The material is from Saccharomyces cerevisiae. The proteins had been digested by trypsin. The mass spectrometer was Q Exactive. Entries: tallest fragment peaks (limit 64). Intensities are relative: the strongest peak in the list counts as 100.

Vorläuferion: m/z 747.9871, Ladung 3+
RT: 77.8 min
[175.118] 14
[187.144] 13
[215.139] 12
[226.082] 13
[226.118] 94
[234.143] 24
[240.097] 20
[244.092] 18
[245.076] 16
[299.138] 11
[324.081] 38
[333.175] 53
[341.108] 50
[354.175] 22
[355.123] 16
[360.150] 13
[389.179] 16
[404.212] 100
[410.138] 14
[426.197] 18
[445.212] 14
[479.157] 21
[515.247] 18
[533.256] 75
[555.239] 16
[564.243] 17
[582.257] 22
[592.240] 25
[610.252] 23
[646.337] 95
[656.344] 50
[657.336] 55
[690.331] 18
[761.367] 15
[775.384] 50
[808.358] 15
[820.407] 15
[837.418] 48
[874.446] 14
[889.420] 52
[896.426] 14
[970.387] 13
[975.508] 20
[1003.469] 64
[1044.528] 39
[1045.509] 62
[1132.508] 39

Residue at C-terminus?
K = lysine.

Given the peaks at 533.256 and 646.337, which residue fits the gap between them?
The spacing of 113.081 matches leucine or isoleucine (L/I), whose residue mass is 113.084.

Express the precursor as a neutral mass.
It comes to 2240.939 Da, via (m/z − 1.00728) × 3.

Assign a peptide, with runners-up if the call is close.
FDM(ox)SLQQDEENNELEAGEK (firm, 99%)

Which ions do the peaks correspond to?
244.092: internal QD, 245.076: internal DE, 333.175: y3, 404.212: y4, 410.138: b3, 445.212: y8 2+, 479.157: b4-H2O, 515.247: y5-H2O, 533.256: y5, 582.257: a5, 592.240: b5-H2O, 610.252: b5, 646.337: y6, 775.384: y7, 889.420: y8, 1003.469: y9, 1132.508: y10

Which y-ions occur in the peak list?
y3, y4, y5, y6, y7, y8, y9 and y10.